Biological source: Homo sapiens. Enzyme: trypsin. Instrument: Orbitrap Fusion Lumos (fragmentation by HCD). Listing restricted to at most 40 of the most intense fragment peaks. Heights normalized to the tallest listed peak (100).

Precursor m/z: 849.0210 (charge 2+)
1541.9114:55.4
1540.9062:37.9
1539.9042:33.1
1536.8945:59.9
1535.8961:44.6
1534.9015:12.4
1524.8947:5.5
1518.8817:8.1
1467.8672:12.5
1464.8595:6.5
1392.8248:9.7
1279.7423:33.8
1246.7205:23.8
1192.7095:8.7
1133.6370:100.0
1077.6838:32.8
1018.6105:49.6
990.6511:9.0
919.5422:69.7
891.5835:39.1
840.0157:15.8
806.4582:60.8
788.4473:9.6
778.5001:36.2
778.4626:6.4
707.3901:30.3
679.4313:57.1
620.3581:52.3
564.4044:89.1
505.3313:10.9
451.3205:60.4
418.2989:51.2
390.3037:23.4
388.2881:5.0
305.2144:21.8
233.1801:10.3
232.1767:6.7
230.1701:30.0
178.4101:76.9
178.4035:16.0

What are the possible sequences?
[+304.2071]-ISDSVLVDIK[+304.2071]
Assignment confidence: 99%

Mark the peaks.
451.3205: y1+ | 564.4044: y2+ | 679.4313: y3+ | 778.5001: y4+ | 891.5835: y5+ | 990.6511: y6+ | 1077.6838: y7+ | 1192.7095: y8+ | 1279.7423: y9+ | 418.2989: b1+ | 505.3313: b2+ | 620.3581: b3+ | 707.3901: b4+ | 806.4582: b5+ | 919.5422: b6+ | 1018.6105: b7+ | 1133.6370: b8+ | 1246.7205: b9+ | 788.4473: b5-H2O+ | 390.3037: a1+ | 778.4626: a5+ | 840.0157: prec-H2O++ | 305.2144: cleaved tag

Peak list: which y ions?
y1, y2, y3, y4, y5, y6, y7, y8 and y9.

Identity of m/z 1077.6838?
The ion observed at m/z 1077.6838 is y7+. It represents the last 7 residues (SVLVDIK), charge 1+.